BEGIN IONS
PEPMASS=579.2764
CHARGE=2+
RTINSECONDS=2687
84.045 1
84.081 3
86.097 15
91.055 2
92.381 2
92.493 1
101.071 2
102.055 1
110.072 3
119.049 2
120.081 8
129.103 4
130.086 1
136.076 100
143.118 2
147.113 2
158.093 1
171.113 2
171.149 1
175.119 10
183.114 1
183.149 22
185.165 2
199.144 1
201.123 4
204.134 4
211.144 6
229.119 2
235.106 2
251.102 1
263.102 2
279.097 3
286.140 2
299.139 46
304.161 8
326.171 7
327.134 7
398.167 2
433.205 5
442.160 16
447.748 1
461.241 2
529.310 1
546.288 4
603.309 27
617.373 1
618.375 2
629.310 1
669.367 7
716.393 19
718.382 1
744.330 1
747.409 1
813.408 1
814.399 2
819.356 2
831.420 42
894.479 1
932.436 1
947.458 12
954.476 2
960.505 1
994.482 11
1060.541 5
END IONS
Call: YYDLGIEER 99%
PTMs: none | Molecular formula: C52H76N12O18 | Calculated mass: 1156.5401 Da | Mass error: -1.6 ppm | Cleavages seen: 8 of 8 | Source protein: Isocitrate dehydrogenase [NADP] (Pden_2961, A1B6A1) | Position in protein: 41-49 | Stretches of unproven order: none
Matched peaks:
imm(E-H2O) 84.045
imm(L/I) 86.097
imm(E) 102.055
imm(Y) 136.076
internal LG-CO 143.118
y1-NH3 158.093
internal LG 171.113
y1 175.119
internal DL-CO 201.123
internal DL 229.119
internal YD-CO 251.102
internal YD 279.097
internal DLG 286.140
a2 299.139
y2 304.161
b2 327.134
y3 433.205
b3 442.160
y4 546.288
y5 603.309
y6 716.393
y7-H2O 813.408
y7-NH3 814.399
y7 831.420
y8 994.482

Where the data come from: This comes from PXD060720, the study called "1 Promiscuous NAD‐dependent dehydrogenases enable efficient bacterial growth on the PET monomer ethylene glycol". Biological source: Paracoccus denitrificans SD1. Conditions of this sample: material: cells. The enzyme used for digestion was trypsin. How were the spectra acquired? On Orbitrap Exploris 480, using HCD.